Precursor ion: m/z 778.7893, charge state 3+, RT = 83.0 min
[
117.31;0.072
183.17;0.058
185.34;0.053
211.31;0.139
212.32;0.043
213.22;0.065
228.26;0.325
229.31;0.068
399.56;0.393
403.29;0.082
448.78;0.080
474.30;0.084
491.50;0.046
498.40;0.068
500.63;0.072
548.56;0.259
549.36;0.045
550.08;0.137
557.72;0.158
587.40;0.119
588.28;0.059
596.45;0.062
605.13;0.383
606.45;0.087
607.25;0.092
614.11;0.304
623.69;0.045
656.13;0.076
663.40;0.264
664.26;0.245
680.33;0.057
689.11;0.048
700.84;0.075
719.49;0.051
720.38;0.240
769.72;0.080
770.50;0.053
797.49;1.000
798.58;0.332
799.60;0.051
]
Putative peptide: VQPNSTLTK[Carbamyl]TLVLVPLLANNR
Certainty: weak, 60%
Next best: [Carbamyl]-VQPNSTLTKTLVLVPLLANNR (very weak, 5%); another sequence or form (very weak, 35%)
Observed mass: 2333.346 Da
Explained peaks, assuming the first:
| m/z | ion |
|---|---|
| 228.26 | b2 |
| 399.56 | y7++ |
| 403.29 | y3 |
| 448.78 | y8++ |
| 474.30 | y4 |
| 548.56 | b10-H2O++ |
| 557.72 | b10++ |
| 587.40 | y5 |
| 588.28 | y5 isotope |
| 605.13 | b11-H2O++ |
| 614.11 | b11++ |
| 663.40 | b12++ |
| 720.38 | b13++ |
| 769.72 | b14++ |
| 797.49 | y7 |
| 798.58 | y7 isotope |

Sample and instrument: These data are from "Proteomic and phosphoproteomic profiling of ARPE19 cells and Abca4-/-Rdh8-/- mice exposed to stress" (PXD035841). Species listed for the study: Homo sapiens and Mus musculus. Sample conditions: genotype: Abca4-/-Rdh8-/- double knockout; material: retina. Peptides were generated by digestion with trypsin. The measurements used Orbitrap Fusion Lumos as the mass spectrometer and HCD for fragmentation. Low-resolution MS/MS; allow 0.5 m/z on fragment masses.